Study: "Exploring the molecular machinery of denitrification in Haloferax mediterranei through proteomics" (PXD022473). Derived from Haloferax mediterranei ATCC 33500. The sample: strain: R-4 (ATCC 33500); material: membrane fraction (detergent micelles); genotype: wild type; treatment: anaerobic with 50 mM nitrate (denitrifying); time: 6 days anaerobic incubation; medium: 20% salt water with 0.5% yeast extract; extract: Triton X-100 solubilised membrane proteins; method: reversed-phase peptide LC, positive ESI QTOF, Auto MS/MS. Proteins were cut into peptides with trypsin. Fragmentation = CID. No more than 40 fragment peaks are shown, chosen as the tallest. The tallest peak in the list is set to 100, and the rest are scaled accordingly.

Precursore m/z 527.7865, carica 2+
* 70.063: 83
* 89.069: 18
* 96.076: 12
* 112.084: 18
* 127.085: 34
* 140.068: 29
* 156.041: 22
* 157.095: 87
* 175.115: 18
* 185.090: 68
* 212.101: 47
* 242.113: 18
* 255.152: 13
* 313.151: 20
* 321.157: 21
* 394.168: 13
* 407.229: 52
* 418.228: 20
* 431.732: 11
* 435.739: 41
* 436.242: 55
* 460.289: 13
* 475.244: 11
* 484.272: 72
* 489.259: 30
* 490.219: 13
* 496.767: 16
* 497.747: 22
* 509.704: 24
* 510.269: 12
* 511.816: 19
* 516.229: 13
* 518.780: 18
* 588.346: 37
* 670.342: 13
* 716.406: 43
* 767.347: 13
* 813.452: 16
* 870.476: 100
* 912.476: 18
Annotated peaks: 460.289 -> y4; 588.346 -> y5; 716.406 -> y7; 813.452 -> y8; 407.229 -> y8++; 870.476 -> y9; 435.739 -> y9++; 484.272 -> y10++; 185.090 -> b2; 242.113 -> b3; 321.157 -> b4-H2O; 157.095 -> a2; 518.780 -> parent-H2O++; 212.101 -> internal GPG; 70.063 -> immonium P
Best candidate: SPGPGAQATIR - high
Modified residues: none; Cleavages seen: 6 of 10; Protein: Small ribosomal subunit protein uS11 (rps11P, I3R8A7); Neutral mass: 1053.558 Da